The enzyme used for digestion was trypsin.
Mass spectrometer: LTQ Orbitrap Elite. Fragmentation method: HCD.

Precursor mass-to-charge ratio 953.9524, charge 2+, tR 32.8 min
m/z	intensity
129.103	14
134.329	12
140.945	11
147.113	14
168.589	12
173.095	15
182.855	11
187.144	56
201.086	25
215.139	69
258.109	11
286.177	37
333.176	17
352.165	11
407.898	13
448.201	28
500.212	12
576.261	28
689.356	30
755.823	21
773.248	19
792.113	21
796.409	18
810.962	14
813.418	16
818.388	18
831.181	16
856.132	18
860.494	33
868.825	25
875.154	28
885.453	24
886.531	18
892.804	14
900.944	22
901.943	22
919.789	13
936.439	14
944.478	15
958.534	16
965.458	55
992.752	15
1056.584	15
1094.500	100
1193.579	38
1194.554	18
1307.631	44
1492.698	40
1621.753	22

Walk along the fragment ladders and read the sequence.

The precursor ion (m/z 953.9524, charge 2+) has a neutral mass of 1905.890 Da.

The y ions, taken from the C-terminus, build up from water plus a proton (19.018):
y1 147.113: +128.095 = K
y? 333.176: +186.063 = a gap that fits W, or A + D, or E + G (order open)
y? 448.201: +115.025 = D
y? 576.261: +128.060 = Q
y? 689.356: +113.095 = L/I
y? 818.388: +129.032 = E
y? 965.458: +147.070 = F
y? 1094.500: +129.042 = E
y? 1193.579: +99.079 = V
y? 1307.631: +114.052 = N
y? 1492.698: +185.067 = a gap that fits A + N, or G + Q (order open)
y? 1621.753: +129.055 = E
Gap between the last y ion and the whole peptide (MH+): 285.14 = a gap that fits E + R, or V + W (order open)

From the N-terminus, the b series, with one proton (1.007) as its origin:
b2 215.139: +214.132 = a gap that fits L/I + T (order open)
b3 286.177: +71.038 = A
b? 813.418: +527.241 = residues left unassigned

So far the sequence reads {214.132}AE{185.067}NVEFELQD{186.063}K, with masses in place of the unread parts. L stands for leucine or isoleucine, which have the same mass.

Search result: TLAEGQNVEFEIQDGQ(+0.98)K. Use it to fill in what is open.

TL weighs 214.132, for the gap of 214.132.
GQ weighs 185.080, for the gap of 185.067.
GQ(+0.98) weighs 186.064, for the gap of 186.063.
Peptide mass: 1905.896 Da (calculated).

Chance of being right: 98%
Peak identities:
- y1 +K, 147.113
- y3 +GQ(+0.98), 333.176
- y4 +D, 448.201
- y5 +Q, 576.261
- y6 +I, 689.356
- y7 +E, 818.388
- y8 +F, 965.458
- y9 +E, 1094.500
- y10 +V, 1193.579
- y11 +N, 1307.631
- y13 +GQ, 1492.698
- y14 +E, 1621.753
- b2 +TL, 215.139
- b3 +A, 286.177
- b8, 813.418
- y1-H2O, 129.103
- a2, 187.144
- internal-AE, 201.086
- internal-AEG, 258.109